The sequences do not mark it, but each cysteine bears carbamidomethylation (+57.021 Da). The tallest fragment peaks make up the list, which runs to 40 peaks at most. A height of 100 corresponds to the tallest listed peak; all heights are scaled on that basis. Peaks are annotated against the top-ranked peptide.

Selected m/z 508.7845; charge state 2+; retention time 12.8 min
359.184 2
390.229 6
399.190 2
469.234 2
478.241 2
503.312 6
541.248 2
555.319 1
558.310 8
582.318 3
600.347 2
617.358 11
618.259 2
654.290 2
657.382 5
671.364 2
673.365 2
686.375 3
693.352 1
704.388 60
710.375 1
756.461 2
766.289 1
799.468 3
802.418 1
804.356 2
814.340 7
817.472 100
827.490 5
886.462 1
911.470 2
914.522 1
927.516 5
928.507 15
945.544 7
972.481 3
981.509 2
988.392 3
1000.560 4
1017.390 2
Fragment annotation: y(4) 390.229 | y(5) 503.312 | y(6) 617.358 | y(7) 704.388 | y(8) 817.472 | y(9) 945.544 | y(7)-H2O 686.375 | y(8)-H2O 799.468 | y(9)-H2O 927.516 | y(9)-NH3 928.507 | b(7)-H2O 710.375
Top hit: AQLSNITAAK (confidence 0.99)
Molecular formula: C43H77N13O15; Monoisotopic mass: 1015.5662 Da; Precursor error: -11.6 ppm; Backbone bonds with an ion: 6 of 9; Protein match: T-complex protein 1 subunit gamma (PDIGIT_LOCUS15682, A0A9W4UUU2); Position in protein: 23-32; Taxon: Periconia digitata; Observed mass: 1015.554 Da; Residues whose order the peaks leave open: T7-K10

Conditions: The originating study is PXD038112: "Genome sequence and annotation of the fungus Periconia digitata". Sample origin: Periconia digitata. Digestion protease: trypsin. The data come from timsTOF Pro.